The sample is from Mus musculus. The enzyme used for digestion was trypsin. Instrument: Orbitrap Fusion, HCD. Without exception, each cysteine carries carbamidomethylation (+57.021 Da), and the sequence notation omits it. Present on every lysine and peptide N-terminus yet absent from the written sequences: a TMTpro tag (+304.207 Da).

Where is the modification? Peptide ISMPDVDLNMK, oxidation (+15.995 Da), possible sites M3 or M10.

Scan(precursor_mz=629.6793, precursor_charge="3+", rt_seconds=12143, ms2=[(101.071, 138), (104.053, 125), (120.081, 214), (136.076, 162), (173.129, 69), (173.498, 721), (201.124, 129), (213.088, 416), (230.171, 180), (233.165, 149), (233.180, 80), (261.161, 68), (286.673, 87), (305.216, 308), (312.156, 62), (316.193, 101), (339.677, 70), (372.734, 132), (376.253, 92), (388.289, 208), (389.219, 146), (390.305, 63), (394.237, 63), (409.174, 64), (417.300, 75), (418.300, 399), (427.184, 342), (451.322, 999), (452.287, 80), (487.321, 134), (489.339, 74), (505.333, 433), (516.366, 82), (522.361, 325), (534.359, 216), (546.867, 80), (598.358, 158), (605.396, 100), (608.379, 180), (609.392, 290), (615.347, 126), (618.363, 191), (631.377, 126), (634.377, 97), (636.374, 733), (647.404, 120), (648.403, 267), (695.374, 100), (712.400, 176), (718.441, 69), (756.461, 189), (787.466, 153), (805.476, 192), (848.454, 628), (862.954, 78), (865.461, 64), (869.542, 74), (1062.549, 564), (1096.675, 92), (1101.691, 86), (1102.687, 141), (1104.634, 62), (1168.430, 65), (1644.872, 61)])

b3 at 636.374, b5 at 848.454 and b7 at 1062.549 will fit M10 but will not fit M3. So it is M10: ISMPDVDLNM(+15.99)K.

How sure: 99%
Ions assigned:
- imm(M), 104.053
- cleaved tag, 305.216
- internal-PDV, 312.156
- a1, 390.305
- b1, 418.300
- internal-PDVD, 427.184
- y1, 451.322
- b2-18, 487.321
- b2, 505.333
- y2-64, 534.359
- y2, 598.358
- a3, 608.379
- b3-18, 618.363
- b3, 636.374
- y3-64, 648.403
- y3-17, 695.374
- y3, 712.400
- b5, 848.454
- b7, 1062.549